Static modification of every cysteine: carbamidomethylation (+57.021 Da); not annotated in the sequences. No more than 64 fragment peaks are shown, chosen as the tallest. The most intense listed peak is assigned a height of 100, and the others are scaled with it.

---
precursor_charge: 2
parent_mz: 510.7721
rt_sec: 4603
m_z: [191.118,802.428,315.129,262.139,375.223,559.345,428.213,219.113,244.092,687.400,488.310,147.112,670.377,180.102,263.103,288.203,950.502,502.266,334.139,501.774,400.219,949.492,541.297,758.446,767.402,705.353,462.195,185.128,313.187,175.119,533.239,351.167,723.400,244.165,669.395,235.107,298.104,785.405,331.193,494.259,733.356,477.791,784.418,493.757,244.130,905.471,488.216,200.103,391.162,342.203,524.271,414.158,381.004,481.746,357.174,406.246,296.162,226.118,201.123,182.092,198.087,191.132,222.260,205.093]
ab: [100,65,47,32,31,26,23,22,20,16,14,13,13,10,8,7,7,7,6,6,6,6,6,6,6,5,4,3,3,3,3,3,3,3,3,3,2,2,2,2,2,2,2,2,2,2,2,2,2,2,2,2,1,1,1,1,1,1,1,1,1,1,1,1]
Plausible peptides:
1) AFDQAIIDK, probability 99%
Modifications: none; Formula: C46H73N11O15; Precursor mass error: +0.9 ppm; Matched intensity: 82%; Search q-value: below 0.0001; From protein: Uncharacterized protein (B9G79_06935, A0A1Z3ND89); Organism: Bdellovibrio bacteriovorus; Order taken from the database: none
Fragment assignments: 147.112 (y1), 185.128 (int. AI), 191.118 (a2), 200.103 (int. QA), 219.113 (b2), 235.107 (int. FD-CO), 244.092 (int. DQ), 244.130 (y2-H2O), 262.139 (y2), 263.103 (int. FD), 313.187 (int. QAI), 315.129 (int. DQA), 334.139 (b3), 342.203 (int. IID), 375.223 (y3), 391.162 (int. FDQ), 428.213 (int. DQAI), 462.195 (b4), 488.310 (y4), 533.239 (b5), 559.345 (y5), 669.395 (y6-H2O), 670.377 (y6-NH3), 687.400 (y6), 784.418 (y7-H2O), 785.405 (y7-NH3), 802.428 (y7), 949.492 (y8), 950.502 (y8 13C)

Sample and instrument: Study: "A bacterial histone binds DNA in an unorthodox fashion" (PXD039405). Proteins were digested with trypsin. Fragmentation mode: HCD.